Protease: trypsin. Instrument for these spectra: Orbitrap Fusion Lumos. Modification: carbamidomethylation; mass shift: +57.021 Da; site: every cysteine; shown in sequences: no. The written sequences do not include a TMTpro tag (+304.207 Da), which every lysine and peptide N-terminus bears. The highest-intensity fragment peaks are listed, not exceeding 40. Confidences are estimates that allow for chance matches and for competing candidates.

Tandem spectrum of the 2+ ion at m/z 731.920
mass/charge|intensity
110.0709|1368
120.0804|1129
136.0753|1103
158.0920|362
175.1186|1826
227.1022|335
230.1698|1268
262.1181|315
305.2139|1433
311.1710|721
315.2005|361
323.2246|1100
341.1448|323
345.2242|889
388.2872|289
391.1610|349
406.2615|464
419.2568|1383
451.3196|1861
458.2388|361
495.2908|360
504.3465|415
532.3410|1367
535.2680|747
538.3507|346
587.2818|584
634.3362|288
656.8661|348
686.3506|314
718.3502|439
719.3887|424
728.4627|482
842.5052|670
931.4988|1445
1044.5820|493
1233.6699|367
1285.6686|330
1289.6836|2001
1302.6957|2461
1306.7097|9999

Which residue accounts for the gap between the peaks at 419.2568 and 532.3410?
A gap of 113.0842 fits leucine or isoleucine (L/I), residue mass 113.0841.

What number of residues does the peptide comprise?
Its length is 10 residues.

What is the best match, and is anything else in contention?
#1 NLPVNFEVAR (99%)

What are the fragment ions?
- F immonium, 120.0804
- y1-NH3, 158.0920
- y1, 175.1186
- tag ion, 305.2139
- y5++, 311.1710
- y3, 345.2242
- internal-NFE, 391.1610
- b1, 419.2568
- internal-PVNF, 458.2388
- a2, 504.3465
- b2, 532.3410
- internal-PVNFE, 587.2818
- internal-PVNFEV, 686.3506
- y6-NH3, 718.3502
- b4, 728.4627
- b5, 842.5052
- y8, 931.4988
- y9, 1044.5820

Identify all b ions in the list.
b1, b2, b4 and b5.